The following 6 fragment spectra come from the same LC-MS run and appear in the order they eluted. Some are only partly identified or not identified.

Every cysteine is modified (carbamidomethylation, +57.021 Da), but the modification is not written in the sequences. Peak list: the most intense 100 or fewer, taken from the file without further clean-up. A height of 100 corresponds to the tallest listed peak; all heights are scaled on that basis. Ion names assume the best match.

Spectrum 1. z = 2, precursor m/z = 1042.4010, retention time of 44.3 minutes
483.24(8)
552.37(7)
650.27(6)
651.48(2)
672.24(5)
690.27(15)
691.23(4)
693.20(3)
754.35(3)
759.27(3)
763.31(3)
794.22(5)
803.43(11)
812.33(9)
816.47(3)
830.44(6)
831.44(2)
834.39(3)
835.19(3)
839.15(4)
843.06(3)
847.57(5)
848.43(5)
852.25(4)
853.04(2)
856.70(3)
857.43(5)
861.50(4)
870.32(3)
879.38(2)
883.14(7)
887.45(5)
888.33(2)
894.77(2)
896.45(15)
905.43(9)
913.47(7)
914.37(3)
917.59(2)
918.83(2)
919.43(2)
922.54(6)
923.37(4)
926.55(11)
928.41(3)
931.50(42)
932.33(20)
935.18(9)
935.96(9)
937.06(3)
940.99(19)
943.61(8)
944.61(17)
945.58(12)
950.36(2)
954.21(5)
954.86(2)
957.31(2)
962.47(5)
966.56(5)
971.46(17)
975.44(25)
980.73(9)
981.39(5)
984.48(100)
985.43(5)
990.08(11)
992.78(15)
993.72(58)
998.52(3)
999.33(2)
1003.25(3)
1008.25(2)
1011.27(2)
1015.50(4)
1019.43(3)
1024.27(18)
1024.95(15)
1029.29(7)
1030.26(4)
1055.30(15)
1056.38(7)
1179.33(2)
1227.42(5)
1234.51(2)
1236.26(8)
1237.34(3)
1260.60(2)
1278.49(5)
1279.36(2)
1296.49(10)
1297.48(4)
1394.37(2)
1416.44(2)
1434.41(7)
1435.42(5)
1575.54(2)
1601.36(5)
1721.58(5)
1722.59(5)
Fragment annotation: 690.27 [y7]; 1055.30 [y10]; 1236.26 [y11]; 1434.41 [y13]; 1601.36 [y14]; 483.24 [b5]; 650.27 [b6]; 1029.29 [b9]; 1227.42 [b11]; 1394.37 [b12]; 1721.58 [b15]; 990.08 [b18^2+]; 672.24 [y7-H2O]; 759.27 [y8-H3PO4]; 839.15 [y8-H2O]; 957.31 [y10-H3PO4]; 1416.44 [y13-H2O]; 552.37 [b6-H3PO4]; 830.44 [b8-H2O]; 931.50 [b9-H3PO4]; 1011.27 [b9-H2O]; 1296.49 [b12-H3PO4]; 1575.54 [b14-NH3]; 812.33 [b15-H3PO4^2+]; 905.43 [b17-H3PO4^2+]; 940.99 [b18-H3PO4^2+]; 993.72 [p-H3PO4^2+]; 691.23 [y7 isotope]; 932.33 [b9-H3PO4 isotope]; 1030.26 [b9 isotope]; 1056.38 [y10 isotope]; 1237.34 [y11 isotope]; 1297.48 [b12-H3PO4 isotope]; 1435.42 [y13 isotope]; 1722.59 [b15 isotope]
Leading candidate: KPASVS(ph)PTT(ph)PTS(ph)PTEGEAS [70%] / KPASVS(ph)PT(ph)TPTS(ph)PTEGEAS [20%] / KPAS(ph)VSPTT(ph)PTS(ph)PTEGEAS [5%]
The fragments leave the site open.
Protein's organism: Mus musculus

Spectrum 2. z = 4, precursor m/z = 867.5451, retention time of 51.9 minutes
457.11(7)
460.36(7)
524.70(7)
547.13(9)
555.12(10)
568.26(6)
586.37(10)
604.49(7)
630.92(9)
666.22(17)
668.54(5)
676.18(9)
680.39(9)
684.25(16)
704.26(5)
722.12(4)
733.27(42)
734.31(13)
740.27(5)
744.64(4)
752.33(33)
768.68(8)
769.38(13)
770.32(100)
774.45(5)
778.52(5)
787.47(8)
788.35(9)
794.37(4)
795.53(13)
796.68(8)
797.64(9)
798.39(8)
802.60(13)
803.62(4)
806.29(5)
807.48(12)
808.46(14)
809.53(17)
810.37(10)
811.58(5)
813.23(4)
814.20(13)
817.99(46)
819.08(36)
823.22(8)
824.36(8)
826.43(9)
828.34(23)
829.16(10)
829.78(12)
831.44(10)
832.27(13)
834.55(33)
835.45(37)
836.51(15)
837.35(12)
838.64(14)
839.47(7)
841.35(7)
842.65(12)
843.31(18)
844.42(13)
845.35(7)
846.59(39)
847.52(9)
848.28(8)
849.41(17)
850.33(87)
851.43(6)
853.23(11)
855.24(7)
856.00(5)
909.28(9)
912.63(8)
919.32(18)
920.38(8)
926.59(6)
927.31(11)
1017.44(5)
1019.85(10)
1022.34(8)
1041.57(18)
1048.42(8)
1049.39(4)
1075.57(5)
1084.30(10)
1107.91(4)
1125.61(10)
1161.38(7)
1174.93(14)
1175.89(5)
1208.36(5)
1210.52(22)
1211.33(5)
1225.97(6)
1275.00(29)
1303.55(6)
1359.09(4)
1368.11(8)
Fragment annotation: 547.13 [y5]; 676.18 [y6]; 733.27 [y7]; 919.32 [y9]; 1048.42 [y10]; 808.46 [y15^2+]; 1022.34 [b8]; 1208.36 [b10]; 1019.85 [b17^2+]; 1174.93 [b19^2+]; 1210.52 [b20^2+]; 1275.00 [b21^2+]; 1303.55 [b22^2+]; 1368.11 [b23^2+]; 1017.44 [y19-H3PO4^2+]; 684.25 [b12-H3PO4^2+]; 813.23 [b14-H3PO4^2+]; 1161.38 [b20-H3PO4^2+]; 1225.97 [b21-H3PO4^2+]; 843.31 [p-H3PO4^4+]; 734.31 [y7 isotope]; 920.38 [y9 isotope]; 1049.39 [y10 isotope]
Leading candidate: EGS(ph)S(ph)EKDEGEQEEEEGET(ph)EAEGEGEEAEAK [90%]
Molecular formula: C125H194N33O76P3; Backbone bonds with an ion: 11 of 29; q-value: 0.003; Protein's organism: Mus musculus; Residues whose order the peaks leave open: E1-E8, G9-E10, Q11-E15, G16-E17, T18-E19, E26-K30

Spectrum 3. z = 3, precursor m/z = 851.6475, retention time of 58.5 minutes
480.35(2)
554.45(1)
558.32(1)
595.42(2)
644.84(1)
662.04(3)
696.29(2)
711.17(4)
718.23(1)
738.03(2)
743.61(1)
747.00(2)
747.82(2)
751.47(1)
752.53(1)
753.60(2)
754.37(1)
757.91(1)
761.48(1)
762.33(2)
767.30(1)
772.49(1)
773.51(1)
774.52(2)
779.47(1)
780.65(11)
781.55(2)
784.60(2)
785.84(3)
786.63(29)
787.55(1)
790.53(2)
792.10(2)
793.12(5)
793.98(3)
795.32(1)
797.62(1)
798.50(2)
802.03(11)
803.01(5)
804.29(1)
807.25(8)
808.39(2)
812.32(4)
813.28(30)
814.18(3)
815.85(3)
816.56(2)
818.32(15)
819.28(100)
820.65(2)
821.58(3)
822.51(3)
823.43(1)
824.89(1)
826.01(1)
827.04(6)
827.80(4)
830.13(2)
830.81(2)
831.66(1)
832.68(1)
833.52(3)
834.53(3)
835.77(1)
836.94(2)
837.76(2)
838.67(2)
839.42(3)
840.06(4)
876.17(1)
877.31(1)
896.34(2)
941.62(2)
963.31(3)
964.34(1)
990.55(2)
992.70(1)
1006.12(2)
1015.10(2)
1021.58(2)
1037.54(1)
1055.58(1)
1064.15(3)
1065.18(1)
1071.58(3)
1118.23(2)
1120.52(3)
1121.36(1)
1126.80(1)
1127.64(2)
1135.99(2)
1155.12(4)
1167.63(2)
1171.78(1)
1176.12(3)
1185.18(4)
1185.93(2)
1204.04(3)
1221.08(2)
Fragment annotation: none made
Leading candidate: unknown

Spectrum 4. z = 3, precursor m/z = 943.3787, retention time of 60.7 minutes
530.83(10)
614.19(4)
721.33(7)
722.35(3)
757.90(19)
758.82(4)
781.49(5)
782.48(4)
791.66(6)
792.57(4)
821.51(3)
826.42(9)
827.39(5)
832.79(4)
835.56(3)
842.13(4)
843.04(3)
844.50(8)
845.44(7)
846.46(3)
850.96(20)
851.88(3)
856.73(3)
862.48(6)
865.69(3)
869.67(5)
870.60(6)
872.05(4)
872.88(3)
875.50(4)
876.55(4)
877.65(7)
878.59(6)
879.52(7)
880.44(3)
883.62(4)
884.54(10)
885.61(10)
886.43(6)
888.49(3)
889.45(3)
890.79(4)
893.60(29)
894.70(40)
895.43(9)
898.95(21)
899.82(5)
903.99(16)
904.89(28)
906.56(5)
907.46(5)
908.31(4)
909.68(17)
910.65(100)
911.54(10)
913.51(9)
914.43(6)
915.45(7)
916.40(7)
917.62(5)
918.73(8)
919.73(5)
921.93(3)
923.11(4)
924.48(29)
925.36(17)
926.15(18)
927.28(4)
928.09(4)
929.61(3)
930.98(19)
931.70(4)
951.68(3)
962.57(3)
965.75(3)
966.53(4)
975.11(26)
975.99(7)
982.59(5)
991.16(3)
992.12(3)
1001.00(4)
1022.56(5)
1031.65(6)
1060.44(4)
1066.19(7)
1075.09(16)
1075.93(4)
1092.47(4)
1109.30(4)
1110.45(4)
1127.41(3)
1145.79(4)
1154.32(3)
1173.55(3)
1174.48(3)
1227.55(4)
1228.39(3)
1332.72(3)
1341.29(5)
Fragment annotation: 721.33 [y6]; 906.56 [y8]; 1060.44 [y10]; 530.83 [y10^2+]; 1227.55 [y11]; 757.90 [y14^2+]; 850.96 [y16^2+]; 924.48 [y17^2+]; 975.11 [y18^2+]; 1075.09 [y20^2+]; 1127.41 [b10]; 884.54 [b16^2+]; 926.15 [y18-H3PO4^2+]; 910.65 [p-H3PO4^3+]; 722.35 [y6 isotope]; 1228.39 [y11 isotope]
Leading candidate: QS(ph)PQSASLTFGEGTES(ph)PGGQSCQQAK isolated at M+1 [75%] / QSPQS(ph)ASLTFGEGTES(ph)PGGQSCQQAK isolated at M+1 [5%]
The fragments leave the site open.

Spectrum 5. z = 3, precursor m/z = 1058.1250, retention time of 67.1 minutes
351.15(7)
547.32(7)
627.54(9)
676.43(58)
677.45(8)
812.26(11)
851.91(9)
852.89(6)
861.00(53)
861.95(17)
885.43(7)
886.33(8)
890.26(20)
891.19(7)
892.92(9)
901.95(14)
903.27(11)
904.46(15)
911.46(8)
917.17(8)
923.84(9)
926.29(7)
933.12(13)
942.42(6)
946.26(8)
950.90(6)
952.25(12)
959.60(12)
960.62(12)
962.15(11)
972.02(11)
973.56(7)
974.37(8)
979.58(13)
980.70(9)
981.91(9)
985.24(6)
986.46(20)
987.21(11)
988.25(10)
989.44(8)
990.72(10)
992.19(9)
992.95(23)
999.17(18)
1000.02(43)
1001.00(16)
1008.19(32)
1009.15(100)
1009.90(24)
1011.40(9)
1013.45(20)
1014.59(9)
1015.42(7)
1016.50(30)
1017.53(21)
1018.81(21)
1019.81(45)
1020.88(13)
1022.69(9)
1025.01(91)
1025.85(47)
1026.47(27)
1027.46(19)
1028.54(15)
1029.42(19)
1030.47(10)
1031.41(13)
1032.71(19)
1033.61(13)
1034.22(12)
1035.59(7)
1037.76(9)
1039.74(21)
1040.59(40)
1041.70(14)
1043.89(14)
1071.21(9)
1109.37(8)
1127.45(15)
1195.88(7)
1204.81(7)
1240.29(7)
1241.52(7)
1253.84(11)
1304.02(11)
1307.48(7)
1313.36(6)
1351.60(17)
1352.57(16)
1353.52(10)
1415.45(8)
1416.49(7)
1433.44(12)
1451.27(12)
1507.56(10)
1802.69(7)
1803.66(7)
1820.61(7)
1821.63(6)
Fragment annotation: 351.15 [y3]; 547.32 [y5]; 1016.50 [y9]; 1351.60 [y12]; 676.43 [y12^2+]; 861.00 [y16^2+]; 904.46 [y17^2+]; 933.12 [y18^2+]; 972.02 [y27^3+]; 1307.48 [b11]; 1820.61 [b17]; 959.60 [b18^2+]; 1127.45 [b21^2+]; 1313.36 [b24^2+]; 1032.71 [y21-H3PO4^2+]; 1802.69 [b17-H2O]; 901.95 [b17-H2O^2+]; 1304.02 [b24-H2O^2+]; 812.26 [y15^2+ or y16-H3PO4^2+]; 1025.01 [p-H3PO4^3+]; 1017.53 [y9 isotope]; 1352.57 [y12 isotope]; 1803.66 [b17-H2O isotope]; 1821.63 [b17 isotope]
Leading candidate: EES(ph)LAREDSPLGSPGSQPGT(ph)PDEQPVFGK isolated at M+1 [60%] / EESLAREDS(ph)PLGSPGSQPGT(ph)PDEQPVFGK isolated at M+1 [30%] / EESLAREDSPLGS(ph)PGSQPGT(ph)PDEQPVFGK isolated at M+1 [5%]
The fragments leave the site open.
Protein's organism: Mus musculus

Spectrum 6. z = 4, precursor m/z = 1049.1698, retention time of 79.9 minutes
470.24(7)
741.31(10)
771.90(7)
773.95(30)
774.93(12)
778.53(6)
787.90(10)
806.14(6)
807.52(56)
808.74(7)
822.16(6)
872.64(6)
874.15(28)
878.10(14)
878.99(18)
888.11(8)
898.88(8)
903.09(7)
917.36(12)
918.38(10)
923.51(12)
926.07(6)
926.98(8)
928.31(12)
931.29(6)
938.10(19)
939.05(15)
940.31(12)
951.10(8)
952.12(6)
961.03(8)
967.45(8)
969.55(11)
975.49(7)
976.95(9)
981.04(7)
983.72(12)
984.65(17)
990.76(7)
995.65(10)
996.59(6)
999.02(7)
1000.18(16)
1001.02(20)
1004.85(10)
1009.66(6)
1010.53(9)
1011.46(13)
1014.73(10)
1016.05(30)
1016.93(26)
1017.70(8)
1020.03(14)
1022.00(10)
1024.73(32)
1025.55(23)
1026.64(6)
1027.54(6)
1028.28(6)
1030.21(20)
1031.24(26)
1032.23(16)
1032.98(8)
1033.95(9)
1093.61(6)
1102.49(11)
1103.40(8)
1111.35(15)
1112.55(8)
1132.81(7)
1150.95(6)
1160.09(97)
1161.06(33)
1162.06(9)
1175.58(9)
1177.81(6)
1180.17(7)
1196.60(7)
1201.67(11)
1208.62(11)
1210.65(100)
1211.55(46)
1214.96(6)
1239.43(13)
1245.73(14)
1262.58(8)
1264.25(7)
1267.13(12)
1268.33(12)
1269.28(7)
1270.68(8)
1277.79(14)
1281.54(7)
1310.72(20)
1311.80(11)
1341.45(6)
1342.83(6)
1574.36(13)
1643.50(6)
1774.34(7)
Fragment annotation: 470.24 [y4]; 1160.09 [y21^2+]; 773.95 [y21^3+]; 1210.65 [y22^2+]; 807.52 [y22^3+]; 1267.13 [y23^2+]; 1310.72 [y24^2+]; 1031.24 [y29^3+]; 917.36 [b8]; 926.98 [y17-H3PO4^2+]; 975.49 [y18-H3PO4^2+]; 1102.49 [y20-H2O^2+]; 1201.67 [y22-H2O^2+]; 1643.50 [b16-H2O]; 1111.35 [y20^2+ or y21-H3PO4^2+]; 1024.73 [p-H3PO4^4+]
Leading candidate: DTEDPDDEGEGEDGLSITPSSPEGGS(ph)PKES(ph)PPEILS(ph)GAR [20%] / DTEDPDDEGEGEDGLSITPSS(ph)PEGGSPKES(ph)PPEILS(ph)GAR [15%] / DTEDPDDEGEGEDGLSITPSS(ph)PEGGS(ph)PKESPPEILS(ph)GAR [10%] / DTEDPDDEGEGEDGLSITPSS(ph)PEGGS(ph)PKES(ph)PPEILSGAR [10%]
The fragments leave the site open.

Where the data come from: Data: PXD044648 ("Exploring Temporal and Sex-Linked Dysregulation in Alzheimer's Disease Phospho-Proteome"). Sampled organism(s): Mus musculus. Sample conditions: material: hippocampus; time: 9 months of age; extract: TiO2-enriched phosphopeptides. Digested with trypsin. MS instrument: LTQ Orbitrap Elite | fragmentation: CID. Fragment tolerance: 0.5 m/z.